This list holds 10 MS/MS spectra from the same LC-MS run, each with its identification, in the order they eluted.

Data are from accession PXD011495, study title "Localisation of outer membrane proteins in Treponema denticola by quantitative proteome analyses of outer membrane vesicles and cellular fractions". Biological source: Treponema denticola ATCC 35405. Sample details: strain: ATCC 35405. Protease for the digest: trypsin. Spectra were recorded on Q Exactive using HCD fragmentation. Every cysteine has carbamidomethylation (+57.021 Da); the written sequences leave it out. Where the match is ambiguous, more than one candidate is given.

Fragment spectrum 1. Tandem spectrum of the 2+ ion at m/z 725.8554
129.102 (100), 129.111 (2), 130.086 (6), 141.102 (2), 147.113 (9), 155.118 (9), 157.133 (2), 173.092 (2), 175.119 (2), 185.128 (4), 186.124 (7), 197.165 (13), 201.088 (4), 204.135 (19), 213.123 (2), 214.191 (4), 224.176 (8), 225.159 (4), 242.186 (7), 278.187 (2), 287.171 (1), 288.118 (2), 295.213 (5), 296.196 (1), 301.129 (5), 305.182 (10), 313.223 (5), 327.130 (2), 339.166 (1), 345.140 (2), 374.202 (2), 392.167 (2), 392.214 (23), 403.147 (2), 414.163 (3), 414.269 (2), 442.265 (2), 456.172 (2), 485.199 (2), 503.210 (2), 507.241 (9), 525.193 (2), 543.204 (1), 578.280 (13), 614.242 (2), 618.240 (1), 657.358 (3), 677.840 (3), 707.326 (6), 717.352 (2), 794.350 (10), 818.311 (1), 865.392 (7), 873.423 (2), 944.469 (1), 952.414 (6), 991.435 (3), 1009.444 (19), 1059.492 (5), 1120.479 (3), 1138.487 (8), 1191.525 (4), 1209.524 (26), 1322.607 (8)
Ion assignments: y1 +K 147.11, y2 +G 204.14, y3 +T 305.18, y4 +S 392.21, y5 +D 507.24, y6 +A 578.28, y7 +E 707.33, y8 +S 794.35, y9 +A 865.39, y10 +S 952.41, y11 +G 1009.44, y12 +E 1138.49, y13 +A 1209.52, y14 +L 1322.61, b2 +KL 242.19, b3 +A 313.22, b4 +E 442.27, b7 +GSA 657.36, b9 +SE 873.42, b10 +A 944.47, b11 +D 1059.49, y1-H2O 129.10, y1-NH3 130.09, y2-H2O 186.12, y3-H2O 287.17, y4-H2O 374.20, y11-H2O 991.44, y12-H2O 1120.48, b2-H2O 224.18, b2-NH3 225.16, b3-H2O 295.21, b3-NH3 296.20, a2 214.19, a4 414.27, int. LA-CO 157.13, int. AE-CO 173.09, int. LA 185.13, int. AE 201.09, int. ASE 288.12, int. AEGS 345.14, int. SEAD 403.15
Best match: KLAEGSASEADSTGK, probability 0.99
Molecular formula: C58H99N17O26
Precursor mass error: +1.1 ppm
Organism: Treponema denticola
Precursor neutral mass: 1449.696 Da

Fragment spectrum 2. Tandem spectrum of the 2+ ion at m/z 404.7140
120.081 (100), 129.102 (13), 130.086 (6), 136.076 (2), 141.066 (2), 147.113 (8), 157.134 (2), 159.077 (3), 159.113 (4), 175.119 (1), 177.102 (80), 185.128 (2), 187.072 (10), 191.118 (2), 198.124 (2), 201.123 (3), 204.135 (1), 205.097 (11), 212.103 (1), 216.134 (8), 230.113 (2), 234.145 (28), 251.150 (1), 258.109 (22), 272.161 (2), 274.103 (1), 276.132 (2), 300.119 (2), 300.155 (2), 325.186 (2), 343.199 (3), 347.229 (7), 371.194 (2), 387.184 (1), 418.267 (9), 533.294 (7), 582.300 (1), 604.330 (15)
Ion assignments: y1 +K 147.11, y2 +S 234.15, y3 +L 347.23, y4 +A 418.27, y5 +D 533.29, y6 +A 604.33, b2 +GF 205.10, b3 +A 276.13, y1-H2O 129.10, y1-NH3 130.09, y2-H2O 216.13, y4-NH3++ 201.12, a2 177.10, int. AL-CO 157.13, int. AD-CO 159.08, int. AL 185.13, int. AD 187.07, int. ADA 258.11, int. ALS 272.16, int. DAL 300.16, int. ADAL 371.19, immonium F 120.08
Best match: GFADALSK, probability 0.99
Molecular formula: C36H57N9O12
Precursor mass error: +1.0 ppm
Organism: Treponema denticola
Precursor neutral mass: 807.413 Da

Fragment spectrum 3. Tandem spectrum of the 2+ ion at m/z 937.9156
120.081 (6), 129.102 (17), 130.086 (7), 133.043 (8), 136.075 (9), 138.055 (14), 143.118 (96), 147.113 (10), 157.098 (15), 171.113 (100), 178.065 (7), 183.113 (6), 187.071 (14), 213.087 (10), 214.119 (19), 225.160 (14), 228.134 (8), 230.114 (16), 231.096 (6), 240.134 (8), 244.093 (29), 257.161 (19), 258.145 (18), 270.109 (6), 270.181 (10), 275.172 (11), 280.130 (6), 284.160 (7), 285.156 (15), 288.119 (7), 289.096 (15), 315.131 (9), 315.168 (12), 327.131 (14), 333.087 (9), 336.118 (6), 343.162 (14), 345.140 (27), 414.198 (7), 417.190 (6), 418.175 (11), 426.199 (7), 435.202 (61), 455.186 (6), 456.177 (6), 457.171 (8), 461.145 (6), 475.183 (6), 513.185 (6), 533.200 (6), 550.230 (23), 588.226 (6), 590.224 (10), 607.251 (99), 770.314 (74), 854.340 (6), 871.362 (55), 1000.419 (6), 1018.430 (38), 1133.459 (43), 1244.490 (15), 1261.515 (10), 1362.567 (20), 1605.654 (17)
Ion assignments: y1 +K 147.11, y2 +Q 275.17, y3 +C 435.20, y4 +D 550.23, y5 +G 607.25, y6 +Y 770.31, y7 +T 871.36, y8 +F 1018.43, y9 +D 1133.46, y10 +Q 1261.52, y11 +T 1362.57, y14 +GGE 1605.65, b2 +AV 171.11, b3 +V 270.18, y1-H2O 129.10, y1-NH3 130.09, y2-H2O 257.16, y2-NH3 258.15, y3-H2O 417.19, y3-NH3 418.18, y4-NH3 533.20, y5-NH3 590.22, y7-NH3 854.34, y8-H2O 1000.42, y10-NH3 1244.49, a2 143.12, int. VG 157.10, int. GE 187.07, int. ET-H2O 213.09, int. VGG 214.12, int. TQ 230.11, int. ET 231.10, int. QD 244.09, int. GET-H2O 270.11, int. GET 288.12, int. CQ 289.10, int. TQD-H2O 327.13, int. GDC 333.09, int. YGD 336.12, int. VGGE 343.16, int. TQD 345.14, int. GDCQ 461.15, immonium F 120.08, immonium C(cam) 133.04, immonium Y 136.08
Best match: AVVGGETQDFTYGDCQK, probability 0.99
Molecular formula: C79H119N21O30S
Precursor mass error: +0.7 ppm
Organism: Treponema denticola
Precursor neutral mass: 1873.817 Da

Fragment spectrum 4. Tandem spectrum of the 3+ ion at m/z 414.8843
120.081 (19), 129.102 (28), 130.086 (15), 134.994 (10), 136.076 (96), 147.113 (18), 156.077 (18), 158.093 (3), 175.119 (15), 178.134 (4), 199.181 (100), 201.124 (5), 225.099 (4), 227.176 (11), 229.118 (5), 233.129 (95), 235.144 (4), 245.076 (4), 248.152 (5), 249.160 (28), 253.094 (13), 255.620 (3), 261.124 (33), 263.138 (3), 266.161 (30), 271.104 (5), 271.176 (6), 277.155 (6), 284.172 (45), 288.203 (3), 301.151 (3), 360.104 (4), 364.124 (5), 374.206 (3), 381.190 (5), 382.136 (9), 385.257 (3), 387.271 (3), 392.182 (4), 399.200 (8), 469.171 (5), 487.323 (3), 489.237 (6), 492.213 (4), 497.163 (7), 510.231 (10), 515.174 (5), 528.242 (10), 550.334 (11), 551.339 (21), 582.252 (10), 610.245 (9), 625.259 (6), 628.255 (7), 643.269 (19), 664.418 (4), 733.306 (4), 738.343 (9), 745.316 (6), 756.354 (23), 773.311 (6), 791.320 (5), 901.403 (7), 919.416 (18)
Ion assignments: y1 +K 147.11, y2 +H 284.17, y3 +D 399.20, y4 +E 528.24, y5 +D 643.27, y6 +L 756.35, y7 +Y 919.42, b2 +LI 227.18, y1-H2O 129.10, y1-NH3 130.09, y2-H2O 266.16, y3-H2O 381.19, y4-H2O 510.23, y4-H2O++ 255.62, y5-H2O 625.26, y6-H2O 738.34, y7-H2O 901.40, a2 199.18, int. LD-CO 201.12, int. DH-CO 225.10, int. LD 229.12, int. PY-CO 233.13, int. DE 245.08, int. YL-CO 249.16, int. DH 253.09, int. PY 261.12, int. YL 277.16, int. DED 360.10, int. EDH-H2O 364.12, int. IPY 374.21, int. EDH 382.14, int. YLD 392.18, int. PYLD 489.24, int. DEDH 497.16, int. PYLDED 733.31, immonium Y 136.08
Best match: LIPYLDEDHK, probability 0.99
Molecular formula: C57H87N13O18
Precursor mass error: +1.5 ppm
Organism: Treponema denticola
Precursor neutral mass: 1241.631 Da

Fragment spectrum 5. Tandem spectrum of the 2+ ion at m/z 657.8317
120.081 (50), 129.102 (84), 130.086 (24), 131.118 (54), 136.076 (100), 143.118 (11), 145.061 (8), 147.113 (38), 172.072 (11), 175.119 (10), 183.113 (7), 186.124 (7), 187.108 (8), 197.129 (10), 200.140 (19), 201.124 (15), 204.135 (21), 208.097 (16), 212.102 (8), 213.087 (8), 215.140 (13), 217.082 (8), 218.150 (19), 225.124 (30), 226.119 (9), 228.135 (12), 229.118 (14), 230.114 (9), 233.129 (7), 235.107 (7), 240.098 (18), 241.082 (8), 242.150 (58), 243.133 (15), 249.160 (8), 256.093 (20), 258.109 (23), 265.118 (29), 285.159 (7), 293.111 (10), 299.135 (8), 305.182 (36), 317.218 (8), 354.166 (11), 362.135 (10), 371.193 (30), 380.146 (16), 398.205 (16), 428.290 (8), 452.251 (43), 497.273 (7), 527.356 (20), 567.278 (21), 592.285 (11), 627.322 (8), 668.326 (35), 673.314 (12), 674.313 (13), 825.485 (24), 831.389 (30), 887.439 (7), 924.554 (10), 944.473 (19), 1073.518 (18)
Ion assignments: y1 +K 147.11, y2 +A 218.15, y3 +S 305.18, y4 +F 452.25, y5 +D 567.28, y6 +T 668.33, y7 +Y 831.39, y8 +L 944.47, y9 +E 1073.52, b2 +IQ 242.15, b3 +E 371.19, y1-H2O 129.10, y1-NH3 130.09, y2-H2O 200.14, y2-NH3 201.12, y10-H2O++ 592.29, b2-NH3 225.12, b3-NH3 354.17, int. EL-CO 215.14, int. TD 217.08, int. QE-CO 230.11, int. FS 235.11, int. QE-H2O 240.10, int. EL 243.13, int. QE 258.11, int. YT 265.12, int. YTD-H2O 362.14, int. YTD 380.15, immonium F 120.08, immonium Y 136.08
Best match: IQELYTDFSAK, probability 0.99
Molecular formula: C60H91N13O20
Precursor mass error: -1.1 ppm
Organism: Treponema denticola
Precursor neutral mass: 1313.649 Da

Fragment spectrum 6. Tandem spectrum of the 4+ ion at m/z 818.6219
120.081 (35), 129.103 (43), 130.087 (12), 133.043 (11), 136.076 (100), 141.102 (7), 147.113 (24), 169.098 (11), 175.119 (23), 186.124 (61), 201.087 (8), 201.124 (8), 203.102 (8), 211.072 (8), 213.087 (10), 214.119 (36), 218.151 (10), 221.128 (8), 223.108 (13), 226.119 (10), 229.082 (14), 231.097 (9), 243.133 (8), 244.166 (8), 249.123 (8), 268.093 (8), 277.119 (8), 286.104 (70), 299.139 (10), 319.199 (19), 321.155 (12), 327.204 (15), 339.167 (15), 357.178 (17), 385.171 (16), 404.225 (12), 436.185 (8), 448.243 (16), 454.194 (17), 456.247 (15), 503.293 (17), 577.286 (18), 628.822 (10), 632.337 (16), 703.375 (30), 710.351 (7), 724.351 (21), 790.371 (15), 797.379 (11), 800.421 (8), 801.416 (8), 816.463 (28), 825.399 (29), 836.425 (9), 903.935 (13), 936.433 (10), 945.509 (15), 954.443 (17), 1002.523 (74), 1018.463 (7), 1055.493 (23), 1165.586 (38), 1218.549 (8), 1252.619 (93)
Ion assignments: y1 +K 147.11, y2 +A 218.15, y3 +T 319.20, y4 +E 448.24, y5 +E 577.29, y6 +F 724.35, y7 +T 825.40, y8 +E 954.44, y9 +T 1055.49, y10 +Y 1218.55, b2 +NV 214.12, b3 +I 327.20, b4 +E 456.25, b8 836.43, b12++ 628.82, b13++ +Y 710.35, b14++ +C 790.37, b16++ +IN 903.94, y1-H2O 129.10, y1-NH3 130.09, y2-NH3 201.12, y8-H2O 936.43, b18-H2O++ 1018.46, a2 186.12, int. TE-CO 203.10, int. TE-H2O 213.09, int. TF-CO 221.13, int. TE 231.10, int. IE 243.13, int. TF 249.12, int. FE 277.12, immonium F 120.08, immonium C(cam) 133.04, immonium Y 136.08
Best match: NVIEVHGSPSVHYCINCSYTETFEETAK, probability 0.99
Molecular formula: C141H211N37O49S2
Precursor mass error: -0.4 ppm
Organism: Treponema denticola
Precursor neutral mass: 3270.458 Da

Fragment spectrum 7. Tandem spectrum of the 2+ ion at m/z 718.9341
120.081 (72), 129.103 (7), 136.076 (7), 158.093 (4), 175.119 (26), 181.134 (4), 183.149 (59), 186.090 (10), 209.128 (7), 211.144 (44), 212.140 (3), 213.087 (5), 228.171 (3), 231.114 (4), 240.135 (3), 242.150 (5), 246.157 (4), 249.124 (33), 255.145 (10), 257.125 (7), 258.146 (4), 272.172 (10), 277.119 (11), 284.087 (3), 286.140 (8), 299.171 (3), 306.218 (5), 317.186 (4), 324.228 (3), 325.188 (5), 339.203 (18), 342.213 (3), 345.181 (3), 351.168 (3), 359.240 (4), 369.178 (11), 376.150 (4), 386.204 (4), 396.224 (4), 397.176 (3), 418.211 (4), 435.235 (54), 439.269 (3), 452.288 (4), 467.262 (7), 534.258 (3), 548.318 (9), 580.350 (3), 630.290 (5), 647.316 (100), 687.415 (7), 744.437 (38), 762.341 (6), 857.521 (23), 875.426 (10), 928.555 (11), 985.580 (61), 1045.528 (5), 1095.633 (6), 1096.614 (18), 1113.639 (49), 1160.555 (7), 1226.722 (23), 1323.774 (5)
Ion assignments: y1 +R 175.12, y2 +A 246.16, y3 +I 359.24, y6 +SQI 687.42, y7 +G 744.44, y8 +I 857.52, y9 +A 928.56, y10 +G 985.58, y11 +Q 1113.64, y12 +I 1226.72, y13 +P 1323.77, b2 +IP 211.14, b3 +I 324.23, b4 +Q 452.29, b6 +GA 580.35, y1-NH3 158.09, y3-NH3 342.21, y11-H2O 1095.63, y11-NH3 1096.61, y11-H2O++ 548.32, b3-H2O 306.22, a2 183.15, int. IGS-H2O 240.14, int. IQ 242.15, int. QGA 257.13, int. IGS 258.15, int. IQG 299.17, int. PIQ 339.20, int. IGSQ 386.20, int. PIQG 396.22, int. PIQGA 467.26
Best match: IPIQGAIGSQIIAR, probability 0.99
Molecular formula: C64H113N19O18
Precursor mass error: +1.8 ppm
Organism: Treponema denticola
Precursor neutral mass: 1435.854 Da

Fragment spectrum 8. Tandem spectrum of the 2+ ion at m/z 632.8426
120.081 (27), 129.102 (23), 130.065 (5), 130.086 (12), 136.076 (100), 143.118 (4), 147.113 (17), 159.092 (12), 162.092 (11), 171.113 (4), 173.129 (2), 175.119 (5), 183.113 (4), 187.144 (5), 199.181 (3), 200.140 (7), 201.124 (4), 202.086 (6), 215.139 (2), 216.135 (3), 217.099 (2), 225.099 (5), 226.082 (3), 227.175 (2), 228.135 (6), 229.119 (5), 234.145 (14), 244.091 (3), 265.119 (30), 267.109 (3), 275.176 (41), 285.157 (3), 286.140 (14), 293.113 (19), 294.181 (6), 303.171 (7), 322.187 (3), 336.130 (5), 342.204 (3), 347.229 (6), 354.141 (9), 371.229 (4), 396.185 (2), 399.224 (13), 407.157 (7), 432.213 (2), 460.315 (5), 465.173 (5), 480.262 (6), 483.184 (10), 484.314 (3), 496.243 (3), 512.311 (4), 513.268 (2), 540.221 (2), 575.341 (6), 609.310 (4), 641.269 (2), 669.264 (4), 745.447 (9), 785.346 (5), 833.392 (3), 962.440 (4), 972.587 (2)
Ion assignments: y1 +K 147.11, y2 +S 234.15, y3 +I 347.23, y4 +L 460.32, y5 +D 575.34, y7 +GI 745.45, b2 +YE 293.11, b3 +N 407.16, y1-H2O 129.10, y1-NH3 130.09, y2-H2O 216.14, a2 265.12, int. LG-CO 143.12, int. LG 171.11, int. IS-CO 173.13, int. IS-H2O 183.11, int. LI-CO 199.18, int. NL-CO 200.14, int. IS 201.12, int. LI 227.18, int. NL 228.14, int. ID 229.12, int. NLG 285.16, int. GID 286.14, int. IDL 342.20, int. LGID 399.22, immonium Y 136.08
Best match: YENLGIDLISK, probability 0.99
Molecular formula: C57H93N13O19
Precursor mass error: -0.3 ppm
Organism: Treponema denticola
Precursor neutral mass: 1263.671 Da

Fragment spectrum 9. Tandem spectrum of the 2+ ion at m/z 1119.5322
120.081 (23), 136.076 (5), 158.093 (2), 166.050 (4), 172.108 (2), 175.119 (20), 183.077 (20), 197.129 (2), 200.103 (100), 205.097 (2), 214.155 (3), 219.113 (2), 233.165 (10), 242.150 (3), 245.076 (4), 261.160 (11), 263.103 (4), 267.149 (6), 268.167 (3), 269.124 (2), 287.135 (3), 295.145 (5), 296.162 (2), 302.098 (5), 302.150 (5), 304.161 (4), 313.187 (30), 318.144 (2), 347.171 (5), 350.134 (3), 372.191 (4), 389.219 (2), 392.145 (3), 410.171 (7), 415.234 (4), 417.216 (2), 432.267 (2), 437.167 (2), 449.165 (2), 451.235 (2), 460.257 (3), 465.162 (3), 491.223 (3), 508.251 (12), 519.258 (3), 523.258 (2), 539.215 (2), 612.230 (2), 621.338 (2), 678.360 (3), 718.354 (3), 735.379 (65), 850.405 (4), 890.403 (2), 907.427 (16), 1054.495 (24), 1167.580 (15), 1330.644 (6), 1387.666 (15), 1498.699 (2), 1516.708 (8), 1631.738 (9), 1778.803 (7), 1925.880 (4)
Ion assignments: y1 +R 175.12, y2 +E 304.16, y3 +F 451.24, y4 +G 508.25, y5 +I 621.34, y6 +G 678.36, y7 +G 735.38, y8 +D 850.41, y9 +G 907.43, y10 +F 1054.50, y11 +I 1167.58, y12 +Y 1330.64, y13 +G 1387.67, y14 +E 1516.71, y15 +D 1631.74, y16 +F 1778.80, y17 +F 1925.88, b2 +AQ 200.10, b3 +I 313.19, b4 +F 460.26, y1-NH3 158.09, y2-NH3 287.14, y4-NH3 491.22, y7-NH3 718.35, y14-H2O 1498.70, b2-NH3 183.08, b3-NH3 296.16, b8-H2O 890.40, a2 172.11, int. FG 205.10, int. QI-CO 214.16, int. IF-CO 233.17, int. QI 242.15, int. DE 245.08, int. IF 261.16, int. FD 263.10, int. FF-CO 267.15, int. FF 295.15, int. DEG 302.10, int. EGY 350.13, int. QIF 389.22, int. FDE 392.15, int. FFD 410.17, int. FDEG 449.17, int. DEGY 465.16, int. IFFD 523.26, int. FFDE 539.22, immonium F 120.08, immonium Y 136.08
Best match: AQIFFDEGYIFGDGGIGFER, probability 0.99
Molecular formula: C105H144N24O31
Precursor mass error: +3.1 ppm
Organism: Treponema denticola
Precursor neutral mass: 2237.050 Da

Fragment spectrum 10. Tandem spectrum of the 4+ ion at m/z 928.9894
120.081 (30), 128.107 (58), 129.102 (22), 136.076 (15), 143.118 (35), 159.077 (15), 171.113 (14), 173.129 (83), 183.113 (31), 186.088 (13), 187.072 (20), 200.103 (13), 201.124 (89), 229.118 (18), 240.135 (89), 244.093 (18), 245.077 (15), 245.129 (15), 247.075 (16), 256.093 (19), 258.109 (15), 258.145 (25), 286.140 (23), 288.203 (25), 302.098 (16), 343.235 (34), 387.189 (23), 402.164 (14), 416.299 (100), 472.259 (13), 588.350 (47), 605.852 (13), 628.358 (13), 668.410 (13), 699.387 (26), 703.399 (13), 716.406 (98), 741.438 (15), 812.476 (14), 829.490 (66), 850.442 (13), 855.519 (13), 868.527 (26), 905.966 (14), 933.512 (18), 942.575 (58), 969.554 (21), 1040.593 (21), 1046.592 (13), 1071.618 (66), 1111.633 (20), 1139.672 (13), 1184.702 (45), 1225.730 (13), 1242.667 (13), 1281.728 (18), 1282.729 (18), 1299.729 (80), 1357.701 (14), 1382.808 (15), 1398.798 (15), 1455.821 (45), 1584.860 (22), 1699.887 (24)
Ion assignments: y3 +LRK 416.30, y5 +GD 588.35, y6 +Q 716.41, y7 +I 829.49, y8 +L 942.58, y9 +E 1071.62, y10 +I 1184.70, y11 +D 1299.73, y12 +V 1398.80, y13 +G 1455.82, y14 +E 1584.86, y15 +D 1699.89, y15++ 850.44, b2 +VT 201.12, b3 +G 258.15, b8 868.53, b11 +PFL 1225.73, y1-H2O 129.10, y6-NH3 699.39, y11-H2O 1281.73, y16-NH3++ 905.97, b2-H2O 183.11, b3-H2O 240.14, a2 173.13, int. GI-CO 143.12, int. TG 159.08, int. GI 171.11, int. NA 186.09, int. EG 187.07, int. AQ 200.10, int. ID 229.12, int. QD 244.09, int. DE 245.08, int. PF 245.13, int. MD 247.08, int. GID 286.14, int. DEG 302.10, int. TGID 387.19, int. DSAQ 402.16, int. PFLN 472.26, immonium F 120.08, y11-H2O isotope 1282.73
Best match: VTGIDLIRPFLNAAMDSAQDEGVDIELIQGDLRK, probability 0.99
Molecular formula: C161H266N44O54S
Precursor mass error: +3.9 ppm
Organism: Treponema denticola
Precursor neutral mass: 3711.928 Da